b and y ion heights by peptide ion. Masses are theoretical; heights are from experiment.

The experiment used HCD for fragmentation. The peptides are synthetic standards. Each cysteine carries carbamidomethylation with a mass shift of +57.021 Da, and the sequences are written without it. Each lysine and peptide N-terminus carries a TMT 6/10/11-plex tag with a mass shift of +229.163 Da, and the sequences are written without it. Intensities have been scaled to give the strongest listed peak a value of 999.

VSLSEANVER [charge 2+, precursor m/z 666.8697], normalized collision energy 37
175.119 = 999 "y1"
1004.501 = 629 "y9"
930.509 = 529 "b7"
745.429 = 519 "b5"
329.239 = 460 "b1"
588.310 = 390 "y5"
816.466 = 370 "b6"
416.271 = 300 "b2"
529.355 = 240 "b3"
616.387 = 240 "b4"
1158.620 = 200 "b9"
804.385 = 190 "y7"
917.469 = 120 "y8"
1029.578 = 120 "b8"
304.162 = 80 "y2"
403.230 = 60 "y3"
517.273 = 50 "y4"

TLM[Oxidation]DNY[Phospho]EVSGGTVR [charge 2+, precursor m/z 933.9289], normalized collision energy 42
331.218 = 999 "b1"
175.119 = 809 "y1"
444.302 = 460 "b2"
489.278 = 260 "y5"
675.378 = 260 "y7"
576.310 = 240 "y6"
1161.494 = 210 "y10"
274.187 = 200 "y2"
432.257 = 140 "y4"
375.235 = 80 "y3"
804.421 = 60 "y8"
706.364 = 50 "b4"
820.407 = 40 "b5"
1047.451 = 40 "y9"
1276.521 = 40 "y11"

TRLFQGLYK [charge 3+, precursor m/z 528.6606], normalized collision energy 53
376.276 = 999 "y1"
539.339 = 723 "y2"
244.163 = 531 "b2^2"
331.218 = 404 "b1"
466.779 = 234 "b6^2"
487.319 = 191 "b2"
747.471 = 191 "b4"
438.269 = 170 "b5^2"
709.445 = 170 "y4"
932.552 = 106 "b6"
374.239 = 85 "b4^2"
875.530 = 85 "b5"
300.705 = 64 "b3^2"
652.423 = 64 "y3"
600.403 = 42 "b3"
837.503 = 21 "y5"

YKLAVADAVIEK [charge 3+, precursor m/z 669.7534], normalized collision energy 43
610.376 = 999 "b7^2"
467.810 = 709 "b4^2"
376.276 = 490 "y1"
432.291 = 450 "b3^2"
505.318 = 420 "y2"
618.402 = 310 "y3"
375.749 = 300 "b2^2"
517.344 = 260 "b5^2"
645.895 = 200 "b8^2"
393.234 = 160 "b1"
552.863 = 110 "b6^2"
788.508 = 90 "y5"
750.491 = 80 "b2"
717.471 = 70 "y4"
934.613 = 60 "b4"
1219.745 = 60 "b7"
863.576 = 50 "b3"
974.572 = 50 "y7"
695.429 = 40 "b9^2"
903.535 = 40 "y6"
1033.681 = 30 "b5"
1073.640 = 20 "y8"
1290.782 = 20 "b8"
1104.718 = 10 "b6"
1144.677 = 10 "y9"

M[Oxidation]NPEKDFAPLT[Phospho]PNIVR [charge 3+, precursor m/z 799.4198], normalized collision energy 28
598.367 = 999 "y5"
704.371 = 430 "b8^2"
595.318 = 290 "b6^2"
175.119 = 120 "y1"
668.852 = 110 "b7^2"
989.518 = 70 "y8"
809.439 = 60 "b10^2"
274.187 = 50 "y2"
377.206 = 40 "b1"
491.249 = 40 "b2"
840.458 = 40 "y12^2"
387.271 = 30 "y3"
537.805 = 30 "b5^2"
752.897 = 30 "b9^2"
953.505 = 30 "y14^2"
1207.624 = 30 "y10"
495.263 = 20 "y8^2"
717.344 = 20 "b4"
1010.527 = 20 "y15^2"
1407.734 = 20 "b8"

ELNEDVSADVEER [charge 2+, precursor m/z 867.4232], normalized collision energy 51
359.213 = 999 "b1"
175.119 = 969 "y1"
830.409 = 539 "b5"
304.162 = 519 "y2"
586.340 = 330 "b3"
472.297 = 290 "b2"
532.273 = 240 "y4"
715.382 = 150 "b4"
433.204 = 40 "y3"
904.437 = 40 "y8"
647.299 = 20 "y5"
718.337 = 20 "y6"
805.369 = 20 "y7"
1016.510 = 20 "b7"
929.478 = 10 "b6"

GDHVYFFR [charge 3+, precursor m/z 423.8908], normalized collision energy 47
402.219 = 999 "b2"
175.119 = 200 "y1"
539.278 = 100 "b3"
287.192 = 90 "b1"
322.187 = 50 "y2"
469.256 = 50 "y3"
632.319 = 50 "y4"
270.142 = 40 "b3^2"
401.208 = 40 "b5^2"